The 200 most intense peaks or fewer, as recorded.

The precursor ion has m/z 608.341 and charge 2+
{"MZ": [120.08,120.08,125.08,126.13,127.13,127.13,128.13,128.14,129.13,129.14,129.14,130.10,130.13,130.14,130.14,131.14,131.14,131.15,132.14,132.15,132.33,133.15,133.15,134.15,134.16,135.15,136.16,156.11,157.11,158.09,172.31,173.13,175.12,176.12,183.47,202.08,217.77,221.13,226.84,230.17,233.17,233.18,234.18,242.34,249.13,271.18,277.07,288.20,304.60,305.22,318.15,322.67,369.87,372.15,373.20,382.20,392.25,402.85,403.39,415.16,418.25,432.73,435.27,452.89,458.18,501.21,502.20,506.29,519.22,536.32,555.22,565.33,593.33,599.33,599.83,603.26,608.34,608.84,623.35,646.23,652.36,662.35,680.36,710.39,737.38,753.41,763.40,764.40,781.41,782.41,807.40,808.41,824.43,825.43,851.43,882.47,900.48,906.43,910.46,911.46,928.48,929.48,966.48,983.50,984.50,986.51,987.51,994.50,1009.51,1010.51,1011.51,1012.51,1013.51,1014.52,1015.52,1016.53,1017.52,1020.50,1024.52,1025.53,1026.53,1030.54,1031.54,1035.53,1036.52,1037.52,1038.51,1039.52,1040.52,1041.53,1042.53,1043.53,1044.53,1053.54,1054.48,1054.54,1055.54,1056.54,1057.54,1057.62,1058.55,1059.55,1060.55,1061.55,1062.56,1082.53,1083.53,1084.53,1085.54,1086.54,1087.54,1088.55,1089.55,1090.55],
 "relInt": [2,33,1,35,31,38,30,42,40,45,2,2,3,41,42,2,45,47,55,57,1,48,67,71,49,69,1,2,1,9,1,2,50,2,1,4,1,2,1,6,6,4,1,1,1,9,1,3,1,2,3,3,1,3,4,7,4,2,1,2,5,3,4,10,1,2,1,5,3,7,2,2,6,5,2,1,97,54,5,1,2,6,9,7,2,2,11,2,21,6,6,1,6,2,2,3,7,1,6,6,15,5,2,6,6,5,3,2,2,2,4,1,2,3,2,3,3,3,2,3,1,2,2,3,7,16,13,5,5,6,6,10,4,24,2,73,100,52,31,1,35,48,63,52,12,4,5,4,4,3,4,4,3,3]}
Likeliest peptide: (tmtpro)-SNSSTFIR
Match confidence: 99%
Competing matches: nothing close
Modifications: a TMTpro tag on the N-terminus | Chemical formula: C46[13C]7H87N13[15N]2O17 | Calculated monoisotopic mass: 1214.6580 Da | Protein's organism: Mus musculus | Residues whose order the peaks leave open: none
Explained peaks: 120.08 imm. F | 126.13 reporter | 127.13 reporter | 127.13 reporter | 128.13 reporter | 128.14 reporter | 129.13 reporter | 129.14 reporter | 129.14 reporter | 130.13 reporter | 130.14 reporter | 130.14 reporter | 131.14 reporter | 131.14 reporter | 131.15 reporter | 132.14 reporter | 132.15 reporter | 133.15 reporter | 133.15 reporter | 134.15 reporter | 134.16 reporter | 135.15 reporter | 136.16 reporter isotope | 157.11 y1-18 | 158.09 y1-17 | 175.12 y1 | 176.12 y1 isotope | 271.18 y2-17 | 288.20 y2 | 305.22 whole tag | 392.25 b1 | 418.25 y3-17 | 435.27 y3 | 506.29 b2 | 536.32 y4 | 565.33 a3 | 593.33 b3 | 599.33 precursor-18^2+ | 599.83 precursor-18^2+ isotope | 608.34 precursor^2+ | 608.84 precursor^2+ isotope | 623.35 y5 | 652.36 a4 | 662.35 b4-18 | 680.36 b4 | 710.39 y6 | 753.41 a5 | 763.40 b5-18 | 764.40 b5-18 isotope | 781.41 b5 | 782.41 b5 isotope | 807.40 y7-17 | 808.41 y7-17 isotope | 824.43 y7 | 825.43 y7 isotope | 900.48 a6 | 910.46 b6-18 | 911.46 b6-18 isotope | 928.48 b6 | 929.48 b6 isotope

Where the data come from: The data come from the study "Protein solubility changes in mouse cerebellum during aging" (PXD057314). Sample origin: Mus musculus. Sample conditions: run type: fraction series; material: cerebellum; fraction: 64. Peptides were produced with trypsin as the protease. Fragmentation: HCD; instrument: Orbitrap Exploris 480.